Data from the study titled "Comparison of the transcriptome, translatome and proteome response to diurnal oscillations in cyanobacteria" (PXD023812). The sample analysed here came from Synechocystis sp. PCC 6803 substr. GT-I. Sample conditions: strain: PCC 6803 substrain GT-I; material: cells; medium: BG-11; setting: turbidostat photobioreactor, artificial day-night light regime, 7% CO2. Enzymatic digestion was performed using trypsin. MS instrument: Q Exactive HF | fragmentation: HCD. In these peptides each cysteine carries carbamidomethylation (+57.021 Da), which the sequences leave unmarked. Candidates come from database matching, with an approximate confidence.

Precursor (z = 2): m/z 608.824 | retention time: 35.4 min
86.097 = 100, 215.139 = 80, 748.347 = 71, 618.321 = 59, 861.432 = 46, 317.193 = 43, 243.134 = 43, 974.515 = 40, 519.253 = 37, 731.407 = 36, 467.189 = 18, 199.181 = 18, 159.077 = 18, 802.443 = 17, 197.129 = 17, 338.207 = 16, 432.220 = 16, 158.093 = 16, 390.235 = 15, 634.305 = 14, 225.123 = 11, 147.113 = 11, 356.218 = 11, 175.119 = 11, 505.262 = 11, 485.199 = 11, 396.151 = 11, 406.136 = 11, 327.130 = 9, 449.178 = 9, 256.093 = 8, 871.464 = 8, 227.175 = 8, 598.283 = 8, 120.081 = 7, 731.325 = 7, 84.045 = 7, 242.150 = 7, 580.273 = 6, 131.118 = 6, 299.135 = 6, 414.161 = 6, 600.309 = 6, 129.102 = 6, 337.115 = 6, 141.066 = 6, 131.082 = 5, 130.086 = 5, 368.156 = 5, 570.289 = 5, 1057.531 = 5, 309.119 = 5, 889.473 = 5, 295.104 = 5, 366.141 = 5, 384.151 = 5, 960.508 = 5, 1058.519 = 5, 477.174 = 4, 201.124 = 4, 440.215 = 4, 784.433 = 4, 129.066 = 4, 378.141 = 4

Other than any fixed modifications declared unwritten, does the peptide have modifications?
The answer is no.

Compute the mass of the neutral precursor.
1215.633 Da. Working: subtract the proton mass 1.00728 from the m/z, then multiply by 2.

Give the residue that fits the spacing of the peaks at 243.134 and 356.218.
A residue mass of 113.084, that of leucine or isoleucine (L/I), matches the observed gap of 113.084.

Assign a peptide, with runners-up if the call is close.
EILLNEDGSVK
Chance of being right: 99%

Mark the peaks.
84.045,E-H2O immonium
86.097,L/I immonium
129.102,y1-H2O
130.086,y1-NH3
147.113,y1
199.181,internal IL-CO
215.139,a2
225.123,b2-H2O
227.175,internal IL
243.134,b2
338.207,b3-H2O
356.218,b3
390.235,y4
505.262,y5
600.309,p-NH3++
634.305,y6
731.325,y7-NH3
748.347,y7
861.432,y8
974.515,y9

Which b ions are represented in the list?
b2 and b3.

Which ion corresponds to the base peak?
At m/z 86.097 the ion is L/I immonium, which denotes the immonium ion of leucine or isoleucine.

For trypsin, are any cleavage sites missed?
The peptide contains none.

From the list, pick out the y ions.
y1, y4, y5, y6, y7, y8 and y9.